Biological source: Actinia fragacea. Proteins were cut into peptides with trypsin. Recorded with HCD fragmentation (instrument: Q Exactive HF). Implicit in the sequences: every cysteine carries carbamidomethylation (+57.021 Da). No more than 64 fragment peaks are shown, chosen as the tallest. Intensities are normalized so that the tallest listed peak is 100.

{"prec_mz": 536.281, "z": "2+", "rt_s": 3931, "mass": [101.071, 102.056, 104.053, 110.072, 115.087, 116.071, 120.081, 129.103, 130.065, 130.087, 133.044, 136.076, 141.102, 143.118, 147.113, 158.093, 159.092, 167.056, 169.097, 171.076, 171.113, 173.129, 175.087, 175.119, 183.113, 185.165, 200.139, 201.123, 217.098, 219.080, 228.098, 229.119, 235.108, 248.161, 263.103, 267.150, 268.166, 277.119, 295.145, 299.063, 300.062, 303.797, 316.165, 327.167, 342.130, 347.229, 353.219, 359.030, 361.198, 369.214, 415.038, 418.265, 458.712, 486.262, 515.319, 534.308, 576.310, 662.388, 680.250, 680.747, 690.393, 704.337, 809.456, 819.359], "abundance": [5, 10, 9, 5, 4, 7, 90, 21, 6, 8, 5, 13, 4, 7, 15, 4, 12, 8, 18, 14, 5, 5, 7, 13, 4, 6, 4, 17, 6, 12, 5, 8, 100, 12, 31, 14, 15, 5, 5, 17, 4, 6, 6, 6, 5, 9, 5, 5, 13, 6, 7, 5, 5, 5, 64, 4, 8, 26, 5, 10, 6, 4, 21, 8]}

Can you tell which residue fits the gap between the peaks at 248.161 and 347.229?
Delta = 99.068; match: valine (V) (residue mass 99.068).

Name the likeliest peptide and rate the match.
DFFFPAVTK (prob. 0.99)

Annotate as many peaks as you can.
147.113 (y1), 248.161 (y2), 347.229 (y3), 418.265 (y4), 515.319 (y5), 662.388 (y6), 809.456 (y7), 263.103 (b2), 129.103 (y1-H2O), 130.087 (y1-NH3), 201.123 (y4-NH3²⁺), 235.108 (a2), 141.102 (internal-PA-CO), 143.118 (internal-AV-CO), 169.097 (internal-PA), 171.113 (internal-AV), 267.150 (internal-FF-CO), 268.166 (internal-PAV), 295.145 (internal-FF), 316.165 (internal-FPA), 369.214 (internal-PAVT), 120.081 (F immonium)

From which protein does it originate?
Dipeptidyl peptidase 2-like (LOC116302681, A0A6P8ILP8, Actinia tenebrosa), residues 190 to 198.

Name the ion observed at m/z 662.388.
m/z 662.388 corresponds to y6, i.e. the last 6 residues (FPAVTK), charge 1+.

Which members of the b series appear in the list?
b2.

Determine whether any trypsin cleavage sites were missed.
No missed sites.